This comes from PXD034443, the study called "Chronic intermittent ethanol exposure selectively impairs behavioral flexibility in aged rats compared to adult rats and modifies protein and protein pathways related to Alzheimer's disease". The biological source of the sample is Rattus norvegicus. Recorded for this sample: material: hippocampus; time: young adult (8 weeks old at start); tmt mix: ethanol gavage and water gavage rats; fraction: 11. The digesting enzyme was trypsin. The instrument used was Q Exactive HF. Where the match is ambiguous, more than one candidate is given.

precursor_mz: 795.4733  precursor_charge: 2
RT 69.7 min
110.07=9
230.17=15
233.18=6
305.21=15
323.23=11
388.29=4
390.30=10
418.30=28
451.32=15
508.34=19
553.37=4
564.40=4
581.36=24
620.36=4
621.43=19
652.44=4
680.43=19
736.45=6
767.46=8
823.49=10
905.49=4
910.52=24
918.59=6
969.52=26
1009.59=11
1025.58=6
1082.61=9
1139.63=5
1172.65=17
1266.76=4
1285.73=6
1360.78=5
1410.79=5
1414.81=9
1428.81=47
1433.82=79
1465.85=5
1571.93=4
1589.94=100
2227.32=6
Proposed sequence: (tmtpro)-LYVSSDLGK(tmtpro)
Confidence: 0.99
Modified residues: a TMTpro tag on the N-terminus and a TMTpro tag on K9
Chemical formula: C60[13C]14H122N12[15N]4O21
Theoretical neutral mass: 1588.9322 Da
Precursor error: -0.1 ppm
Intensity explained: 61%
Backbone bonds with an ion: 8 of 8
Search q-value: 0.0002
Source protein: Sortilin-related VPS10 domain containing receptor 2 (Sorcs2, D3ZW09)
Precursor neutral mass: 1588.932 Da
Order not fixed by the main ion series: none
Explained peaks: 1589.94 precursor | 418.30 b_1 | 969.52 b_6 | 910.52 y_6 | 581.36 b_2 | 680.43 b_3 | 621.43 y_3 | 508.34 y_2 | 1172.65 y_8 | 305.21 cleaved tag | 451.32 y_1 | 1009.59 y_7 | 823.49 y_5 | 390.30 a_1 | 1082.61 b_7 | 767.46 b_4 | 736.45 y_4 | 1139.63 b_8 | 652.44 a_3 | 553.37 a_2